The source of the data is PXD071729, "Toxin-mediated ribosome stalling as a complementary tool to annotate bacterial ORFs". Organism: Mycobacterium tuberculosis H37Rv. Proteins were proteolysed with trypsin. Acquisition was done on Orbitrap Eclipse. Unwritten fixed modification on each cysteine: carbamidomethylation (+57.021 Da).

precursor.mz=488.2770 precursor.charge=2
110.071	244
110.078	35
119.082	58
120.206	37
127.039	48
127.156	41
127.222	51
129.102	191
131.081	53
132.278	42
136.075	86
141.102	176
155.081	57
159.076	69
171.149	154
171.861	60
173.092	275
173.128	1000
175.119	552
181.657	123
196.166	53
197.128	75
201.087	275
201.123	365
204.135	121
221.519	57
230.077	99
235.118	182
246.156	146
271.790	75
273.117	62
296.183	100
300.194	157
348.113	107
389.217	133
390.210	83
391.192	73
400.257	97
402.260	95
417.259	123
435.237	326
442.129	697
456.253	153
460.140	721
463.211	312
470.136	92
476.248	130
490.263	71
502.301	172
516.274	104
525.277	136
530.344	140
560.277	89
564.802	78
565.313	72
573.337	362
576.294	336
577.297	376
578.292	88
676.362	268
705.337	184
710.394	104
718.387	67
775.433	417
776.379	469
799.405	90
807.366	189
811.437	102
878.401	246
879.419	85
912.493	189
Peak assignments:
  204.135 y2+ +GK
  476.248 y5+ +GTN
  577.297 y6+ +T
  676.362 y7+ +V
  775.433 y8+ +V
  201.123 b2+ +TV
  300.194 b3+ +V
  129.102 y1-H2O+
  811.437 b9-H2O+
  173.128 a2+
Interpretation: TVVVTGTNGK
Est. probability: 99%
Other contenders: -
PTMs: none
Theoretical neutral mass: 974.5397 Da
Error: -0.2 ppm
Bonds covered: 5 of 9
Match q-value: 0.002
Measured neutral mass: 974.539 Da
Further peaks fit a co-eluting peptide: GGDSPHTTHALVDR (3+), giving y1+ 175.119, b3+ 230.077, y3+ 389.217, y4+ 502.301, y5+ 573.337, y6+ 710.394, y8+ 912.493